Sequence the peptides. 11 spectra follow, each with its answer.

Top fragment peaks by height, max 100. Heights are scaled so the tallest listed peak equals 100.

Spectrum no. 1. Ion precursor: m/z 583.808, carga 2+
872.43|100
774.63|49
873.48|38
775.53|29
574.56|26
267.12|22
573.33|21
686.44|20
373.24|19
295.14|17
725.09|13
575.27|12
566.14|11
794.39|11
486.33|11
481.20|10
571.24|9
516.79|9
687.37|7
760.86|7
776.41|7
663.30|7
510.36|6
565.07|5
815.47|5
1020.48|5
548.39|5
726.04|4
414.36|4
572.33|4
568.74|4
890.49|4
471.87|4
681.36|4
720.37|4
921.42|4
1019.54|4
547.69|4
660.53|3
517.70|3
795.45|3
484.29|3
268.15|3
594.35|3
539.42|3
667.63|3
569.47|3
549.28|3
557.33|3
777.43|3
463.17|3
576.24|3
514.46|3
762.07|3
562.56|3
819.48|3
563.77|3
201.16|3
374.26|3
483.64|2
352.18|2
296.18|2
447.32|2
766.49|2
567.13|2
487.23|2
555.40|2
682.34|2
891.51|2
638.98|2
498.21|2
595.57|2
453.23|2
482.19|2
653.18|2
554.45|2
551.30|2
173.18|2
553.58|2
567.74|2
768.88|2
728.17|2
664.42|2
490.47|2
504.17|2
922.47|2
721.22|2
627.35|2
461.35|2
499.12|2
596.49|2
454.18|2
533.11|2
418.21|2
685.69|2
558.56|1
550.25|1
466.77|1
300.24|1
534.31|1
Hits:
- FFGELSLPEK: 0.99
Ions assigned: 373.24 = y3 +PEK; 486.33 = y4 +L; 573.33 = y5 +S; 686.44 = y6 +L; 815.47 = y7 +E; 872.43 = y8 +G; 1019.54 = y9 +F; 295.14 = b2 +FF; 352.18 = b3 +G; 481.20 = b4 +E; 594.35 = b5 +L; 681.36 = b6 +S; 794.39 = b7 +L; 891.51 = b8 +P; 1020.48 = b9 +E; 555.40 = y5-H2O; 463.17 = b4-H2O; 663.30 = b6-H2O; 267.12 = a2; 574.56 = precursor-H2O 2+; 374.26 = y3 isotope; 482.19 = b4 isotope; 487.23 = y4 isotope; 664.42 = b6-H2O isotope; 682.34 = b6 isotope; 687.37 = y6 isotope; 795.45 = b7 isotope; 873.48 = y8 isotope

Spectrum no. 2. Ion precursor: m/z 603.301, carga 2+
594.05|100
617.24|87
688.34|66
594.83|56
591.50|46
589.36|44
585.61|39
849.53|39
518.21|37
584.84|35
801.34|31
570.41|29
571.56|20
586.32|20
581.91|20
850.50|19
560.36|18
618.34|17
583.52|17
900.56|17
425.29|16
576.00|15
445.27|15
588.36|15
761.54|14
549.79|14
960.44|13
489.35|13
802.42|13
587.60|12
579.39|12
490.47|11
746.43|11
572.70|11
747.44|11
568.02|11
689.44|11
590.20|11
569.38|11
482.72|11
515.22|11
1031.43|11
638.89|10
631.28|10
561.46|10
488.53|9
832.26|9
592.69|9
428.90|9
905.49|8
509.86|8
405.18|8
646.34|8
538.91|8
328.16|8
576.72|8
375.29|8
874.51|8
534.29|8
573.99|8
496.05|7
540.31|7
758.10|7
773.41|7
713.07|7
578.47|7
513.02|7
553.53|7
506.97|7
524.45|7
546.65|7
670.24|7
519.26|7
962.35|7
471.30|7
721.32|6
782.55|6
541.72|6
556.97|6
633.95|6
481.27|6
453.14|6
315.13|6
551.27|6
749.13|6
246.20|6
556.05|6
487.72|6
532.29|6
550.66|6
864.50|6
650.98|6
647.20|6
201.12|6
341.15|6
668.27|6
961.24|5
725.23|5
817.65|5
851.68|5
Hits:
- ASM(+15.99)VLAGDAQAR: 0.99
Ions assigned: 246.20 = y2 +AR; 445.27 = y4 +AQ; 560.36 = y5 +D; 617.24 = y6 +G; 688.34 = y7 +A; 801.34 = y8 +L; 900.56 = y9 +V; 568.02 = y11 2+ +SM(+15.99); 405.18 = b4; 518.21 = b5 +L; 589.36 = b6 +A; 646.34 = b7 +G; 761.54 = b8 +D; 832.26 = b9 +A; 960.44 = b10 +Q; 1031.43 = b11 +A; 594.05 = precursor-H2O 2+; 519.26 = b5 isotope; 590.20 = b6 isotope; 618.34 = y6 isotope; 689.44 = y7 isotope; 802.42 = y8 isotope

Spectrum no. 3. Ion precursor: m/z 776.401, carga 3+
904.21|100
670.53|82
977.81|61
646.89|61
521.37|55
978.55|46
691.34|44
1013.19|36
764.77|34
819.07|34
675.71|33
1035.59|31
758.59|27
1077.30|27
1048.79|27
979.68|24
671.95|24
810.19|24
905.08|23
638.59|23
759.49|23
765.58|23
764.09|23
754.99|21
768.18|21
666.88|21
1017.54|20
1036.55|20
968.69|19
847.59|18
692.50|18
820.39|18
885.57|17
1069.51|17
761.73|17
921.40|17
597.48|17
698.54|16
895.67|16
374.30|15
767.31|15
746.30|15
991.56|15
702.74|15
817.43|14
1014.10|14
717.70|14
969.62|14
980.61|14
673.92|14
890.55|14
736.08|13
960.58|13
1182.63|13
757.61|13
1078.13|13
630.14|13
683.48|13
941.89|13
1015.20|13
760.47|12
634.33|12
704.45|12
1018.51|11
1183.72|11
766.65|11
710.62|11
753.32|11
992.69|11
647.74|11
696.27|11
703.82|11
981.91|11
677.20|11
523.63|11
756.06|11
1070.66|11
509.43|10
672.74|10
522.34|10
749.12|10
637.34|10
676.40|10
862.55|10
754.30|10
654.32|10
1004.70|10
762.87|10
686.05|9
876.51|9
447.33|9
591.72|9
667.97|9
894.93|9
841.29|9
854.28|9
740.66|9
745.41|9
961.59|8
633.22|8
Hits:
- SHNPNNVLLGFVGGTEGLFAQR: 0.99
Ions assigned: 374.30 = y3 +AQR; 521.37 = y4 +F; 634.33 = y5 +L; 691.34 = y6 +G; 820.39 = y7 +E; 921.40 = y8 +T; 978.55 = y9 +G; 1035.59 = y10 +G; 876.51 = b8; 597.48 = b11 2+ +LGF; 646.89 = b12 2+ +V; 675.71 = b13 2+ +G; 819.07 = b16 2+ +GTE; 847.59 = b17 2+ +G; 904.21 = b18 2+ +L; 977.81 = b19 2+ +F; 1013.19 = b20 2+ +A; 1077.30 = b21 2+ +Q; 745.41 = b7-H2O or b15-H2O 2+; 522.34 = y4 isotope; 692.50 = y6 isotope; 979.68 = y9 isotope; 1036.55 = y10 isotope

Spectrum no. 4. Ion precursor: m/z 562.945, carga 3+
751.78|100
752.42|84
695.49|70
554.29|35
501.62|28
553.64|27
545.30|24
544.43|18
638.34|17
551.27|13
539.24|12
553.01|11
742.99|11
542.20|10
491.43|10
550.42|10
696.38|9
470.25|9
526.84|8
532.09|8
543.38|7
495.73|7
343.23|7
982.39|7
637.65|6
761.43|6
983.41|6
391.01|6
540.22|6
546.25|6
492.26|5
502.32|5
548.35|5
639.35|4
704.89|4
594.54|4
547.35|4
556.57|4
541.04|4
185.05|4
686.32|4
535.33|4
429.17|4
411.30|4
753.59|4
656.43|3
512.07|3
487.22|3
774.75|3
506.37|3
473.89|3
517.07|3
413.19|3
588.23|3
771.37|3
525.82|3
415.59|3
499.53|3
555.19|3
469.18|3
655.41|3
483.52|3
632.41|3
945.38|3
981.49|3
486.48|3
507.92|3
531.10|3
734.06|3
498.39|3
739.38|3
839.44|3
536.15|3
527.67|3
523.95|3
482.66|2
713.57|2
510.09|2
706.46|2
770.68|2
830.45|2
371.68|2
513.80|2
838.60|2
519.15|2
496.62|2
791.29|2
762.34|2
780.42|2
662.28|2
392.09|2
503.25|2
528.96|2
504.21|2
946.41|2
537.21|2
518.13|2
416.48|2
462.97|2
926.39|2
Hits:
- ALIDSSKDDSLEHEK: 0.99
Ions assigned: 542.20 = y4; 655.41 = y5 +L; 695.49 = y12 2+; 751.78 = y13 2+ +I; 501.62 = y13 3+; 539.24 = y14 3+ +L; 185.05 = b2 +AL; 830.45 = b8; 945.38 = b9 +D; 742.99 = y13-H2O 2+; 946.41 = b9 isotope

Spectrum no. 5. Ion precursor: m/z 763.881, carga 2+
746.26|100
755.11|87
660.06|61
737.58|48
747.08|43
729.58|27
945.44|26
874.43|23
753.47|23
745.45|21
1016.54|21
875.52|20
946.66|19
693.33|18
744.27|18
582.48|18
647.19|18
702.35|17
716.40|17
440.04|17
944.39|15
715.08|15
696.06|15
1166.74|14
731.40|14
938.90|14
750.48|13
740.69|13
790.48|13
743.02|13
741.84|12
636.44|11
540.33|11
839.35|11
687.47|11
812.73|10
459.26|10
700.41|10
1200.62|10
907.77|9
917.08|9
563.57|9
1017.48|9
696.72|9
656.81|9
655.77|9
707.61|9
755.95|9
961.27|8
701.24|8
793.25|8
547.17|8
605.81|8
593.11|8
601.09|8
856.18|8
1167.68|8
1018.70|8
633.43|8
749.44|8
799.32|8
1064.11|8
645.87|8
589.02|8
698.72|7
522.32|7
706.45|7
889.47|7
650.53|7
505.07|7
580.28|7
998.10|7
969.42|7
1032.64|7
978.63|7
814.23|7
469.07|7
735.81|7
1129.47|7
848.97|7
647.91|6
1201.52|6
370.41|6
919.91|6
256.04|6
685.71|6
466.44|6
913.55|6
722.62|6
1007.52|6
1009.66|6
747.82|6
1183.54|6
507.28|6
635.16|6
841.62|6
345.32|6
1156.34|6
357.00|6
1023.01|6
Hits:
- AALAALAAHSSSDADR: 0.99
Ions assigned: 737.58 = y7; 874.43 = y8 +H; 945.44 = y9 +A; 1016.54 = y10 +A; 1200.62 = y12 +AL; 601.09 = y12 2+; 582.48 = b7; 790.48 = b9 +AH; 1166.74 = b13; 459.26 = y4-NH3; 633.43 = y6-NH3; 1183.54 = y12-NH3; 370.41 = a5; 755.11 = precursor-H2O 2+; 1017.48 = y10 isotope; 1167.68 = b13 isotope; 1201.52 = y12 isotope

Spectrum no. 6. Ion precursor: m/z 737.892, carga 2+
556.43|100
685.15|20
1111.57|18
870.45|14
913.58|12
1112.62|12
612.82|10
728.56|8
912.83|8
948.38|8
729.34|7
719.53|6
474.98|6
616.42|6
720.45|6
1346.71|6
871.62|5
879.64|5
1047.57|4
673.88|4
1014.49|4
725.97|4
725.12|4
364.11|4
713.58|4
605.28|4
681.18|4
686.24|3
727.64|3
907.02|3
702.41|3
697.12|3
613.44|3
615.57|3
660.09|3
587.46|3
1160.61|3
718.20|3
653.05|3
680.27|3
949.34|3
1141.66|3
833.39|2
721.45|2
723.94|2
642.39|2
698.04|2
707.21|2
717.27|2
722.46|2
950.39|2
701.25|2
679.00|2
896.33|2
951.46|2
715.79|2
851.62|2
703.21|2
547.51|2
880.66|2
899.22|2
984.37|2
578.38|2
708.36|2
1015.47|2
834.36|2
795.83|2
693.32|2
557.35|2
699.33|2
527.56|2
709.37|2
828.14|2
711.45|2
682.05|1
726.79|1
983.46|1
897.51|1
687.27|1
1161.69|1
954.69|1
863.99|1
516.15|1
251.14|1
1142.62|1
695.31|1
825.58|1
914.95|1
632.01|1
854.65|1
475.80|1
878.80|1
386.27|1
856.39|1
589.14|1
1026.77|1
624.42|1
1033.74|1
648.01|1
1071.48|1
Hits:
- KWIVDVGVENMGK: 0.90
Ions assigned: 833.39 = y8; 948.38 = y9 +D; 474.98 = y9 2+; 1047.57 = y10 +V; 1160.61 = y11 +I; 1346.71 = y12 +W; 673.88 = y12 2+; 642.39 = b5; 717.27 = y7-NH3; 879.64 = b8-H2O; 728.56 = precursor-H2O 2+; 834.36 = y8 isotope; 880.66 = b8-H2O isotope; 949.34 = y9 isotope; 1161.69 = y11 isotope

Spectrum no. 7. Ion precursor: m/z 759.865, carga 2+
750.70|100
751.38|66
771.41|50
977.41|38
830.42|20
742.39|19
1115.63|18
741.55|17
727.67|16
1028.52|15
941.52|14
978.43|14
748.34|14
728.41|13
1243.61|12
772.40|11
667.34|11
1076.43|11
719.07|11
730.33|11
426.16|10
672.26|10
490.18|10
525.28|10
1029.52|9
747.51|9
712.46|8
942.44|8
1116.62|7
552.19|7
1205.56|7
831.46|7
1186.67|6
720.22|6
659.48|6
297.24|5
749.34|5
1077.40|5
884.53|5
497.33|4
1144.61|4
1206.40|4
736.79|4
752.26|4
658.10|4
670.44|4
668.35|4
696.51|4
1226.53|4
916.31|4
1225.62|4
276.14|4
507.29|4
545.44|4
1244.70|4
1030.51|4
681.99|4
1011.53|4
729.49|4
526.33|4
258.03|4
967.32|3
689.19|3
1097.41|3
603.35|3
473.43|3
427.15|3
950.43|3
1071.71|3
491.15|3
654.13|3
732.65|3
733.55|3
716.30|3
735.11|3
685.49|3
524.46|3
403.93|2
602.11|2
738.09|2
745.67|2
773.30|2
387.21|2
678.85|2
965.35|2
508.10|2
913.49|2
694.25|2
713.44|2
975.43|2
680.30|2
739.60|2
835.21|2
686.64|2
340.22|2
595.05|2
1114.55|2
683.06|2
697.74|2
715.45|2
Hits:
- M(+15.99)GAGASSGLPAIDAER: 0.99
Ions assigned: 490.18 = y4; 603.35 = y5 +I; 771.41 = y7 +PA; 884.53 = y8 +L; 941.52 = y9 +G; 1028.52 = y10 +S; 1115.63 = y11 +S; 1186.67 = y12 +A; 1243.61 = y13 +G; 276.14 = b3 +M(+15.99)GA; 748.34 = b9; 1029.52 = b12 +PAI; 1144.61 = b13 +D; 1225.62 = y13-H2O; 258.03 = b3-H2O; 730.33 = b9-H2O; 750.70 = precursor-H2O 2+; 749.34 = b9 isotope; 772.40 = y7 isotope; 942.44 = y9 isotope; 1030.51 = b12 isotope; 1244.70 = y13 isotope

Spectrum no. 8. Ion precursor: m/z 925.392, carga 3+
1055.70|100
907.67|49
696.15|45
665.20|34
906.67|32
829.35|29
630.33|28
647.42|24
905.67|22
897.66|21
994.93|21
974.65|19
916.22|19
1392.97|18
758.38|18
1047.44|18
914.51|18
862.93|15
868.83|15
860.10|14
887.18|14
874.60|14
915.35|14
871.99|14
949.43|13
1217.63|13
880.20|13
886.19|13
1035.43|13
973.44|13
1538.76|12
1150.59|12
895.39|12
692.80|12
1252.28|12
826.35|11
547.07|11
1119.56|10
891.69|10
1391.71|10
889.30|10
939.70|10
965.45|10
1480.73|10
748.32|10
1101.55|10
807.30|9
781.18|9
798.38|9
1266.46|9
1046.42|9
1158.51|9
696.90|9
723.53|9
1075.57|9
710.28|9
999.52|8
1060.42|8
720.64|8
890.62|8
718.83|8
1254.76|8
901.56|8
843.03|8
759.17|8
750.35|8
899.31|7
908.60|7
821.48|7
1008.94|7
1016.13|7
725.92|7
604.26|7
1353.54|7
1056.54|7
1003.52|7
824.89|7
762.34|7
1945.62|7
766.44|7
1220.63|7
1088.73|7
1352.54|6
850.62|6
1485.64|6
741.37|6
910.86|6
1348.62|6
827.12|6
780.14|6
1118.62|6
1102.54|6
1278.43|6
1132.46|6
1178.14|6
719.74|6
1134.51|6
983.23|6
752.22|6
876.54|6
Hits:
- MYGGGAGAPPGAYDADEDSYAQGGGSAGPK: 0.90
Ions assigned: 630.33 = y8; 758.38 = y9 +Q; 829.35 = y10 +A; 1055.70 = y22 2+; 1119.56 = y24 2+ +GA; 665.20 = b8; 762.34 = b9 +P; 916.22 = b11 +PG; 1150.59 = b13 +AY; 891.69 = b19 2+; 1945.62 = b20 +Y; 973.44 = b20 2+; 1008.94 = b21 2+ +A; 1101.55 = b23 2+ +QG; 1158.51 = b25 2+ +GG; 1266.46 = b28 2+ +SAG; 741.37 = y9-NH3; 1132.46 = b13-H2O

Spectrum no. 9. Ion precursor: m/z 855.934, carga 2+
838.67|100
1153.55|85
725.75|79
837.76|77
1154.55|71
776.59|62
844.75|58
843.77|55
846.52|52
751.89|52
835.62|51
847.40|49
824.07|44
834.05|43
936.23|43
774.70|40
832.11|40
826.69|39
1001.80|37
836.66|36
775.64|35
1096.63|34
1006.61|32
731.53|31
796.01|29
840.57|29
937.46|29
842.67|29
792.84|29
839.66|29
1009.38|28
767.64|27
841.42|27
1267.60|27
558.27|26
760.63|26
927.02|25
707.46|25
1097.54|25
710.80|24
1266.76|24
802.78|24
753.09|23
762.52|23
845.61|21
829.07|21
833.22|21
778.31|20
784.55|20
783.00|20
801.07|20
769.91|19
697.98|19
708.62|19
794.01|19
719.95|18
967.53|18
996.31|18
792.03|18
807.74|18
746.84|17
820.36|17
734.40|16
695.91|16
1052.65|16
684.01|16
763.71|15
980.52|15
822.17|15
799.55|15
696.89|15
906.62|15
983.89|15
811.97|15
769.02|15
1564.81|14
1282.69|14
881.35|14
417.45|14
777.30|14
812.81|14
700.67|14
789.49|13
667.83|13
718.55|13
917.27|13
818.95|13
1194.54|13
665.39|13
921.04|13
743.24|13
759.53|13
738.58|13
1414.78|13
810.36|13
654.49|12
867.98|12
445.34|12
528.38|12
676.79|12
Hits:
- SPIFLGSYDDVEQIK: 0.90
Ions assigned: 731.53 = y6; 846.52 = y7 +D; 1009.38 = y8 +Y; 1096.63 = y9 +S; 1153.55 = y10 +G; 1266.76 = y11 +L; 707.46 = y12 2+ +F; 445.34 = b4; 558.27 = b5 +L; 980.52 = b9; 1194.54 = b11 +DV; 1564.81 = b14 +EQI; 1097.54 = y9 isotope; 1154.55 = y10 isotope

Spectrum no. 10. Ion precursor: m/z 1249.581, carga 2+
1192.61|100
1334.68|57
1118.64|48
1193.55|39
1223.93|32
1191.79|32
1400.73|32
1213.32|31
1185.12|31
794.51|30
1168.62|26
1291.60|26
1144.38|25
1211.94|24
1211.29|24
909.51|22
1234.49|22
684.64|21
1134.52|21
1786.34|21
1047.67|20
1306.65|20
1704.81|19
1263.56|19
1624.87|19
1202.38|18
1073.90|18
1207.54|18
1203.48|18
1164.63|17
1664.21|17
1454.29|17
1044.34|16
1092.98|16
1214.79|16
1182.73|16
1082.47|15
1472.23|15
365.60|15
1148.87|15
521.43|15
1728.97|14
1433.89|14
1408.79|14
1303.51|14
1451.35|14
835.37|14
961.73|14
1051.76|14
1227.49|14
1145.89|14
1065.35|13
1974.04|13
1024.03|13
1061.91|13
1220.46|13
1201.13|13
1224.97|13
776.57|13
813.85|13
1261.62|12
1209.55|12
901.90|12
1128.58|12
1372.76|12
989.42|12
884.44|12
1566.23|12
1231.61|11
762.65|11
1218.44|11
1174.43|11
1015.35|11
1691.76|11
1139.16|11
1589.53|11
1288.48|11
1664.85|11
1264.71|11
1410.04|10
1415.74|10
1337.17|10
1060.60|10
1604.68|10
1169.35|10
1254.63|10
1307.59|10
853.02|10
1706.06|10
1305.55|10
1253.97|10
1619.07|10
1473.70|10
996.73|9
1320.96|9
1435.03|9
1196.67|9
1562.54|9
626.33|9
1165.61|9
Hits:
- FDAEKEDETVAAPADDGIVNTYK: 0.99
Ions assigned: 794.51 = y7; 909.51 = y8 +D; 1192.61 = y11 +PAD; 1263.56 = y12 +A; 1334.68 = y13 +A; 1433.89 = y14 +V; 1118.64 = y21 2+; 835.37 = b7; 1065.35 = b9 +ET; 1164.63 = b10 +V; 1306.65 = b12 +AA; 1704.81 = b16; 1974.04 = b19 +GIV; 1415.74 = y14-H2O; 1165.61 = b10 isotope; 1193.55 = y11 isotope; 1264.71 = y12 isotope; 1307.59 = b12 isotope; 1435.03 = y14 isotope

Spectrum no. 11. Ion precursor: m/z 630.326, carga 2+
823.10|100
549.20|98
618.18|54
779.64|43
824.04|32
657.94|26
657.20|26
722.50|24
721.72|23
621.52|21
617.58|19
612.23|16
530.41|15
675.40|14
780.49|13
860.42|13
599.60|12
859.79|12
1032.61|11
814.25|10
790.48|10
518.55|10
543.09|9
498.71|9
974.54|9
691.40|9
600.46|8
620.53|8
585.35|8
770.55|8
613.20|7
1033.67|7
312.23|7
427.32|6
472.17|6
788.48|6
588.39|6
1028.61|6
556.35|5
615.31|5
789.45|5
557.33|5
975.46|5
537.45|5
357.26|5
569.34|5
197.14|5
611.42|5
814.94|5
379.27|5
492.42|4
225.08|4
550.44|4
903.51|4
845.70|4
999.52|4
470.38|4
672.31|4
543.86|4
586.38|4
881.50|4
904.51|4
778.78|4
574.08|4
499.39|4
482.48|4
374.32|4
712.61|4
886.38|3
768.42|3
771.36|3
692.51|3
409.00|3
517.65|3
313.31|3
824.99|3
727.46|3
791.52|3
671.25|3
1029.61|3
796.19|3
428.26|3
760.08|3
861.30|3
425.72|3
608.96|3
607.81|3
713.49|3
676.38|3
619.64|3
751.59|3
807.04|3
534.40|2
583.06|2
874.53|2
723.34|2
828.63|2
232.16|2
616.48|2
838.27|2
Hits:
- DAVDAISDVLNK: 0.90
Ions assigned: 374.32 = y3 +LNK; 588.39 = y5 +DV; 675.40 = y6 +S; 788.48 = y7 +I; 974.54 = y9 +DA; 472.17 = b5; 585.35 = b6 +I; 672.31 = b7 +S; 886.38 = b9 +DV; 999.52 = b10 +L; 357.26 = y3-NH3; 621.52 = precursor-H2O 2+; 586.38 = b6 isotope; 676.38 = y6 isotope; 975.46 = y9 isotope

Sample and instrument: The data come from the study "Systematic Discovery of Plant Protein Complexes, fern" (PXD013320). Organism of origin: Ceratopteris richardii. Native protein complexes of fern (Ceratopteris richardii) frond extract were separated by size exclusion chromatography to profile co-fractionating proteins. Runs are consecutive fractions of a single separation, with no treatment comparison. Digested with trypsin. Recorded on Orbitrap Fusion. Expect fragment mass errors of up to 0.5 m/z.